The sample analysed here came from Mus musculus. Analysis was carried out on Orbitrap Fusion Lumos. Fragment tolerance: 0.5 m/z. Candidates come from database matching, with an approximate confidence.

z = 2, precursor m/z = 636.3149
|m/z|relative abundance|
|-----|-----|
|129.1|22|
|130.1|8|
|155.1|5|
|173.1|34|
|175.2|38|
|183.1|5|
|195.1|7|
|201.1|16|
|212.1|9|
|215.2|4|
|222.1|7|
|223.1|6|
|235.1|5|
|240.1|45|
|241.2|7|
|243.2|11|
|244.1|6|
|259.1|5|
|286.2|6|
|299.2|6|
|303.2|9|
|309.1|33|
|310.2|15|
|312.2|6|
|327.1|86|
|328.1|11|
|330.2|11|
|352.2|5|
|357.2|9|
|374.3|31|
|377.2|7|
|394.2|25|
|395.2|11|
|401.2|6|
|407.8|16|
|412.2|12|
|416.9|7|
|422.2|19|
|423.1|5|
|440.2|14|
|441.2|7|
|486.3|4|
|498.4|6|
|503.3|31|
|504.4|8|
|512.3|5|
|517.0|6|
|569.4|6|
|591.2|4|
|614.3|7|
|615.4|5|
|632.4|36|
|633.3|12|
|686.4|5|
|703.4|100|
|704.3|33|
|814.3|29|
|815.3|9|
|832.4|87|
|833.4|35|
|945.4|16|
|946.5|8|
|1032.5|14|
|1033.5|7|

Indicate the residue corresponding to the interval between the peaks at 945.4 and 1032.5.
Delta = 87.1; match: serine (S) (residue mass 87.0).

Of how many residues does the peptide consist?
11 residues long.

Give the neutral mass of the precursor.
Neutral mass: 1270.615 Da; formula: (m/z − 1.00728) × 2.

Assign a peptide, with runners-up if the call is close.
* (-17.03)-QQSLEAEEAKR: 0.99

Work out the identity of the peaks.
175.2: y1 | 212.1: a2 | 222.1: b2-H2O | 240.1: b2 | 286.2: y2-NH3 | 299.2: a3 | 303.2: y2 | 309.1: b3-H2O | 327.1: b3 | 352.2: y6^2 | 357.2: y3-NH3 | 374.3: y3 | 407.8: y7-H2O^2 | 412.2: a4 | 416.9: y7^2 | 422.2: b4-H2O | 440.2: b4 | 486.3: y4-NH3 | 503.3: y4 | 504.4: y4+i | 517.0: y9^2 | 569.4: b5 | 614.3: y5-H2O | 632.4: y5 | 633.3: y5+i | 686.4: y6-NH3 | 703.4: y6 | 704.3: y6+i | 832.4: y7 | 833.4: y7+i | 945.4: y8 | 946.5: y8+i | 1032.5: y9 | 1033.5: y9+i